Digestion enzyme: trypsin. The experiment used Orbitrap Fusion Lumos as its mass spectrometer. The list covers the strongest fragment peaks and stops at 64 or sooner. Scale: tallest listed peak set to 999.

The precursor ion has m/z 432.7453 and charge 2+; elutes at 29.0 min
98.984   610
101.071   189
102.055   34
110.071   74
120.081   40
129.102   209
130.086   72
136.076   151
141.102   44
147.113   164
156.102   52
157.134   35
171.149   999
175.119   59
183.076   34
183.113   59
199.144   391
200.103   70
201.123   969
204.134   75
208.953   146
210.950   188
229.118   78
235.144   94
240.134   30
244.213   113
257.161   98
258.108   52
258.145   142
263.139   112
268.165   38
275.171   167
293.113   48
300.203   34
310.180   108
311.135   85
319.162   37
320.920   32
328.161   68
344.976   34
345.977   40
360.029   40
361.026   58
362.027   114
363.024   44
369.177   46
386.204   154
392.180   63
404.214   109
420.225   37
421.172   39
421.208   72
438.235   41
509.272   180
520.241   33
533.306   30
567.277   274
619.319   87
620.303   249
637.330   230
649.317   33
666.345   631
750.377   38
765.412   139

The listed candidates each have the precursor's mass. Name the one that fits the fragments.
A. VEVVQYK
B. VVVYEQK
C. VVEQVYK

B
Count the b and y ions that match: 5 for A, 7 for B and 5 for C.

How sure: secure
Assigned peaks:
a2 171.149
y5 666.345
b2 199.144
y4 567.277
y1-H2O 129.102
imm Q 101.071
y2 275.171
y1 147.113
y3-H2O 386.204
imm Y 136.076
y2-NH3 258.145
y6 765.412
y3 404.214
y2-H2O 257.161
y1-NH3 130.086
internal VYE 392.180
internal YEQ 421.172
imm E 102.055
y5-NH3 649.317
internal VYEQ 520.241